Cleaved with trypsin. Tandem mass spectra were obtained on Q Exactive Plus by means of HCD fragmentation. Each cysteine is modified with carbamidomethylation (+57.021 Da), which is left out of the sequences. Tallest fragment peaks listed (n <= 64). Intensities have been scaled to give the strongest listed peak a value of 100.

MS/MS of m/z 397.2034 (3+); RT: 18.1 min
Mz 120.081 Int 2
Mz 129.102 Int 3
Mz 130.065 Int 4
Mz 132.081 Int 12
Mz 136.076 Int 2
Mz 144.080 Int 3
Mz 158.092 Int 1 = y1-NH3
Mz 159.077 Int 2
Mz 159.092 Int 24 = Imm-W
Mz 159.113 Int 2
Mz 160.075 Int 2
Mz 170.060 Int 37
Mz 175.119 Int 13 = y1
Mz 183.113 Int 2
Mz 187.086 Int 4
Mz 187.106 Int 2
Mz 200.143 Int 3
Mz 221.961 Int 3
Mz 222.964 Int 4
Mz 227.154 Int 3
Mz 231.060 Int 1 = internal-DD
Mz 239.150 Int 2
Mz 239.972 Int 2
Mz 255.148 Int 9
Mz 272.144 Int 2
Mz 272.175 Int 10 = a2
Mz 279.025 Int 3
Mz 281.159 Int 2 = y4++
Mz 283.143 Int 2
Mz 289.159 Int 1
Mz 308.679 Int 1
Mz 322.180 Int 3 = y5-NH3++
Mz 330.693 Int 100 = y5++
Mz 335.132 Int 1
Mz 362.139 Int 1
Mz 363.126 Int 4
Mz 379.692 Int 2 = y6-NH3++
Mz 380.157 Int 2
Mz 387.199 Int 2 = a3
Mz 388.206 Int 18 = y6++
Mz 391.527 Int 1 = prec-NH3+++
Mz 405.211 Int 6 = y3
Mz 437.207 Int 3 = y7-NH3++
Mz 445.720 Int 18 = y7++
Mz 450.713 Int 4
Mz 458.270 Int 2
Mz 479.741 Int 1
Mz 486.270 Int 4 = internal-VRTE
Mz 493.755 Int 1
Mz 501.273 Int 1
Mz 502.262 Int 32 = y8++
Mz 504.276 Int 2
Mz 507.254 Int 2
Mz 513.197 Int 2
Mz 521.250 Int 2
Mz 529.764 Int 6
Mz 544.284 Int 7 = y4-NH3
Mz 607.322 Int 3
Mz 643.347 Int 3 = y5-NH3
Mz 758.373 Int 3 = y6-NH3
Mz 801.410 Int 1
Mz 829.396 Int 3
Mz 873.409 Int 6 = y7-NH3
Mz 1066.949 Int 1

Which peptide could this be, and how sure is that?
WIDDVRTER
Confidence in the match: very strong, 99%

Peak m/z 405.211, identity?
The ion observed at m/z 405.211 is y3. It represents the last 3 residues (TER), charge 1+.

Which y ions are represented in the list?
y1, y3, y4, y5, y6, y7 and y8.

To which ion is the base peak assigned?
The ion y5++ accounts for m/z 330.693: the last 5 residues (VRTER), charge 2+.